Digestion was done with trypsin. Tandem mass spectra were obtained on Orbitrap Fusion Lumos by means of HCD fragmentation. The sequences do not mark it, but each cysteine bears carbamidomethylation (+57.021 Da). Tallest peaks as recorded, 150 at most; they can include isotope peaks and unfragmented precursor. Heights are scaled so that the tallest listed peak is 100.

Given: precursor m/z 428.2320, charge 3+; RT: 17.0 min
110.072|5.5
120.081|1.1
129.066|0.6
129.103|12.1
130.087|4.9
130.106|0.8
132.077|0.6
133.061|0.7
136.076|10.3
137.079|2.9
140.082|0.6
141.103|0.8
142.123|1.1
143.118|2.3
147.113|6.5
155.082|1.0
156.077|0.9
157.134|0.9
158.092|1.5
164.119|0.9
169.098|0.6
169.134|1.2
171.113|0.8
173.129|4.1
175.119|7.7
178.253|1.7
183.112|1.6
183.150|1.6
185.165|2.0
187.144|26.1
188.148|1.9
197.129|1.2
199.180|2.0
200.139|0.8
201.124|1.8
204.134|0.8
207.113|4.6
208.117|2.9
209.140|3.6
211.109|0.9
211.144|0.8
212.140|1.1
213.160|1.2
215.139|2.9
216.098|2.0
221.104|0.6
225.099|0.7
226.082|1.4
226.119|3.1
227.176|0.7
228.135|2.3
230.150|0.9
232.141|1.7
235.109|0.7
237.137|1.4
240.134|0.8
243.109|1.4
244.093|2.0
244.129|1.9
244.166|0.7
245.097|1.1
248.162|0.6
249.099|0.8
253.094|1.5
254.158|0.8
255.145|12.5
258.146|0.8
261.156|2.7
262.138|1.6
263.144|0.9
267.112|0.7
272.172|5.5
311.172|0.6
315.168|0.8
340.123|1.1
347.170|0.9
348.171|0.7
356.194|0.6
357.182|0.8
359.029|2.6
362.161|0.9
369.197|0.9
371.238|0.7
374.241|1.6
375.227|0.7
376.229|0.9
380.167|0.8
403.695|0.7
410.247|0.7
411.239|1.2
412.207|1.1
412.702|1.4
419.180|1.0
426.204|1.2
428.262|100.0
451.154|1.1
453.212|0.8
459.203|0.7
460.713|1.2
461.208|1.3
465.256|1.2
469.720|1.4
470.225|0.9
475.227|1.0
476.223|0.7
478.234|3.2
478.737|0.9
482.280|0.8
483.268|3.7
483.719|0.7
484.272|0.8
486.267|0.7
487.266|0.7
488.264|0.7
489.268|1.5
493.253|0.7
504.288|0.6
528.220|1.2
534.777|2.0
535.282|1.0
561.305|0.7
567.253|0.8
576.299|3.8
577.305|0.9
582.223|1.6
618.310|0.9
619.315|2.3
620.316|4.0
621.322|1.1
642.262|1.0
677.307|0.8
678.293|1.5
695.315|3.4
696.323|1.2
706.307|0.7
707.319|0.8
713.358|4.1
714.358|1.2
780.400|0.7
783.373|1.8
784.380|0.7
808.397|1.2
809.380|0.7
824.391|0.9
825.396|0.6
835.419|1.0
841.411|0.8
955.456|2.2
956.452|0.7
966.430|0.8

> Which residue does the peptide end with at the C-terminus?
K (lysine).

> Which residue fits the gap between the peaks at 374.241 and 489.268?
A residue mass of 115.027, that of aspartate (D), matches the observed gap of 115.027.

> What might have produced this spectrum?
TLINQHSDINK
Match probability: 0.99
Alternatives: n/a

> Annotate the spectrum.
187.144 (a2) | 129.103 (y1-H2O) | 147.113 (y1) | 110.072 (imm. H) | 130.087 (y1-NH3) | 713.358 (y6) | 576.299 (y5) | 478.234 (y8(2+)) | 215.139 (b2) | 261.156 (y2) | 955.456 (y8) | 534.777 (y9(2+)) | 244.129 (y2-NH3) | 188.148 (a2 M+1) | 374.241 (y3) | 489.268 (y4) | 469.720 (y8-NH3(2+)) | 412.702 (y7-NH3(2+)) | 714.358 (y6 M+1) | 197.129 (b2-H2O) | 340.123 (internal-HSD) | 412.207 (y7-H2O(2+)) | 535.282 (y9(2+) M+1) | 478.737 (y8(2+) M+1) | 577.305 (y5 M+1) | 824.391 (y7-NH3) | 470.225 (y8-NH3(2+) M+1) | 357.182 (y6(2+)) | 130.106 (y1-H2O M+1) | 380.167 (internal-NQH) | 453.212 (internal-HSDI) | 841.411 (y7) | 493.253 (internal-INQH) | 956.452 (y8 M+1) | 825.396 (y7-NH3 M+1) | 356.194 (internal-INQ)

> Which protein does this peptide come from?
Anaerobic dimethyl sulfoxide reductase, A subunit, DmsA/YnfE (Moth_1386, Q2RIP0), residues 479 to 489 (not unique: other genes encoding it, 1).

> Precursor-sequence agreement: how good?
The error is +5.0 ppm relative to the theoretical m/z of 428.2298.

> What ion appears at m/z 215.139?
The signal at m/z 215.139 corresponds to b2, namely the first 2 residues (TL), charge 1+.